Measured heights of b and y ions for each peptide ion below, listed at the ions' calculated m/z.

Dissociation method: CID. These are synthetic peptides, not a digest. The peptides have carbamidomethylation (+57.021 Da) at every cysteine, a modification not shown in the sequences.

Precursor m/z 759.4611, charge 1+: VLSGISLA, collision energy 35
300.192[20] <b3>
357.213[120] <b4>
403.255[10] <y4>
460.277[40] <y5>
470.297[420] <b5>
547.309[210] <y6>
557.329[360] <b6>
660.393[10] <y7>
670.413[999] <b7>

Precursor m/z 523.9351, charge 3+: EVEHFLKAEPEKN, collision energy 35
195.603[59] <y3^2+>
229.118[59] <b2>
244.129[118] <y4^2+>
261.156[118] <y2>
308.650[20] <y5^2+>
344.169[39] <y6^2+>
358.161[39] <b3>
378.190[39] <b6^2+>
390.198[39] <y3>
408.217[235] <y7^2+>
442.237[235] <b7^2+>
464.759[215] <y8^2+>
477.756[137] <b8^2+>
487.251[999] <y4>
495.220[98] <b4>
538.293[313] <y9^2+>
542.277[196] <b9^2+>
590.803[98] <b10^2+>
606.822[353] <y10^2+>
616.294[157] <y5>
642.288[78] <b5>
655.325[235] <b11^2+>
671.344[294] <y11^2+>
687.331[274] <y6>
719.372[803] <b12^2+>
720.878[372] <y12^2+>
755.372[118] <b6>
815.426[39] <y7>
883.467[39] <b7>
1083.547[39] <b9>

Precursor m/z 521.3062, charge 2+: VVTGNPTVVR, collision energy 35
175.119[491] <y1>
199.144[18] <b2>
274.187[614] <y2>
286.182[35] <y5^2+>
300.192[245] <b3>
343.203[18] <y6^2+>
357.213[175] <b4>
371.714[35] <y7^2+>
422.238[508] <y8^2+>
471.256[631] <b5>
471.772[298] <y9^2+>
474.303[35] <y4>
571.356[579] <y5>
669.357[35] <b7>
685.399[368] <y6>
742.421[999] <y7>
768.425[140] <b8>
867.493[228] <b9>

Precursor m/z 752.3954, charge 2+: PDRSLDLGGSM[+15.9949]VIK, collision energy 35
260.197[57] <y2>
369.188[57] <b3>
499.749[29] <b10^2+>
569.304[57] <b5>
573.266[171] <b11^2+>
622.801[257] <b12^2+>
646.356[571] <y12^2+>
650.354[57] <y6>
679.343[114] <b13^2+>
684.331[999] <b6>
703.869[29] <y13^2+>
707.376[114] <y7>
797.415[114] <b7>
820.460[599] <y8>
854.437[57] <b8>
911.458[29] <b9>
935.487[29] <y9>
998.490[29] <b10>
1135.603[29] <y11>
1145.526[57] <b11>
1244.594[114] <b12>
1357.678[114] <b13>

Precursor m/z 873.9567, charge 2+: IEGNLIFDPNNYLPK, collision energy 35
357.250[40] <y3>
414.198[50] <b4>
520.313[20] <y4>
527.282[110] <b5>
634.356[10] <y5>
640.366[140] <b6>
787.435[40] <b7>
817.415[20] <y14^2+>
845.452[569] <y7>
902.462[140] <b8>
960.479[410] <y8>
1107.547[999] <y9>
1220.631[430] <y10>
1227.600[20] <b11>
1333.715[60] <y11>
1390.664[60] <b12>
1503.748[170] <b13>
1504.779[140] <y13>

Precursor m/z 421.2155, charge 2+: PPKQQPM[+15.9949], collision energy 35
166.053[160] <y1>
226.137[40] <b4^2+>
263.106[999] <y2>
323.208[120] <b3>
324.163[120] <y5^2+>
338.692[240] <b6^2+>
372.689[719] <y6^2+>
451.266[80] <b4>
579.325[839] <b5>
647.318[80] <y5>
676.378[40] <b6>
744.371[559] <y6>

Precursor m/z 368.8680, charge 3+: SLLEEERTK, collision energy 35
201.123[140] <b2>
202.634[10] <y3^2+>
267.156[10] <y4^2+>
396.198[70] <y6^2+>
452.740[999] <y7^2+>
509.282[30] <y8^2+>

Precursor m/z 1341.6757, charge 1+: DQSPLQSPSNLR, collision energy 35
586.331[30] <y5>
673.363[20] <y6>
1011.558[70] <y9>
1098.590[40] <y10>
1167.564[20] <b11>
1226.649[999] <y11>

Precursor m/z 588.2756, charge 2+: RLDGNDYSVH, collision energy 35
255.145[50] <y2>
270.192[40] <b2>
336.159[10] <b6^2+>
342.177[40] <y3>
367.659[20] <y6^2+>
385.219[250] <b3>
396.170[10] <y7^2+>
442.241[150] <b4>
461.207[40] <b8^2+>
505.241[250] <y4>
510.225[70] <y9^2+>
510.741[80] <b9^2+>
556.284[430] <b5>
620.267[20] <y5>
671.311[330] <b6>
734.310[10] <y6>
791.332[220] <y7>
834.374[100] <b7>
906.359[60] <y8>
921.406[170] <b8>
1019.443[80] <y9>
1020.474[999] <b9>

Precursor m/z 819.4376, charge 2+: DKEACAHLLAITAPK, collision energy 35
244.129[217] <b2>
315.203[96] <y3>
357.231[108] <y7^2+>
373.172[108] <b3>
413.773[72] <y8^2+>
416.250[253] <y4>
444.209[84] <b4>
463.213[24] <b8^2+>
482.303[36] <y9^2+>
517.821[60] <y10^2+>
519.755[48] <b9^2+>
529.334[205] <y5>
555.274[36] <b10^2+>
597.837[36] <y11^2+>
600.372[253] <y6>
604.240[144] <b5>
611.816[48] <b11^2+>
633.355[205] <y12^2+>
662.340[48] <b12^2+>
675.277[180] <b6>
697.877[409] <y13^2+>
713.456[301] <y7>
746.385[96] <b14^2+>
761.924[999] <y14^2+>
812.336[169] <b7>
826.540[156] <y8>
925.420[253] <b8>
963.599[397] <y9>
1034.636[373] <y10>
1038.504[265] <b9>
1109.541[205] <b10>
1194.666[361] <y11>
1222.625[289] <b11>
1265.703[313] <y12>
1323.673[144] <b12>
1394.746[626] <y13>
1491.762[36] <b14>

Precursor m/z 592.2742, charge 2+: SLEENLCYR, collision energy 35
175.119[60] <y1>
201.123[210] <b2>
330.166[140] <b3>
338.182[390] <y2>
363.174[10] <y5^2+>
459.209[150] <b4>
492.216[589] <y7^2+>
498.213[999] <y3>
548.758[50] <y8^2+>
573.251[110] <b5>
611.297[310] <y4>
686.336[250] <b6>
725.340[430] <y5>
846.366[110] <b7>
854.383[619] <y6>
983.425[779] <y7>
1009.430[90] <b8>

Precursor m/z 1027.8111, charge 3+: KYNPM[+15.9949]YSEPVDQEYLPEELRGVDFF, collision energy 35
313.155[20] <y2>
406.208[20] <b3>
428.182[30] <y3>
563.747[10] <b9^2+>
584.271[20] <y5>
604.801[200] <y10^2+>
613.282[10] <b10^2+>
650.297[20] <b5>
661.343[50] <y11^2+>
670.795[10] <b11^2+>
734.824[20] <b12^2+>
740.373[100] <y6>
742.875[30] <y12^2+>
799.346[130] <b13^2+>
807.396[20] <y13^2+>
813.360[50] <b6>
853.457[80] <y7>
871.425[90] <y14^2+>
880.877[180] <b14^2+>
900.392[40] <b7>
928.939[250] <y15^2+>
937.419[859] <b15^2+>
978.473[20] <y16^2+>
982.499[90] <y8>
985.946[30] <b16^2+>
1029.435[20] <b8>
1050.467[40] <b17^2+>
1091.521[40] <y18^2+>
1111.542[30] <y9>
1114.988[70] <b18^2+>
1135.037[40] <y19^2+>
1171.530[100] <b19^2+>
1208.595[999] <y10>
1216.568[30] <y20^2+>
1225.556[60] <b10>
1249.581[270] <b20^2+>
1278.092[30] <b21^2+>
1321.679[160] <y11>
1327.626[589] <b22^2+>
1338.612[70] <y22^2+>
1340.583[40] <b11>
1385.139[390] <b23^2+>
1395.634[20] <y23^2+>
1458.673[60] <b24^2+>
1468.641[20] <b12>
1484.742[50] <y12>
1597.684[20] <b13>
1613.785[10] <y13>
1760.747[20] <b14>
1873.831[80] <b15>

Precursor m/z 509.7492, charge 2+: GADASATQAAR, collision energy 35
175.119[161] <y1>
244.093[226] <b3>
246.156[419] <y2>
315.130[387] <b4>
317.193[451] <y3>
352.688[32] <y7^2+>
402.162[387] <b5>
445.252[612] <y4>
473.199[451] <b6>
546.299[838] <y5>
574.247[193] <b7>
617.337[774] <y6>
702.305[322] <b8>
704.369[999] <y7>
773.342[322] <b9>
775.406[193] <y8>
844.380[354] <b10>
890.433[97] <y9>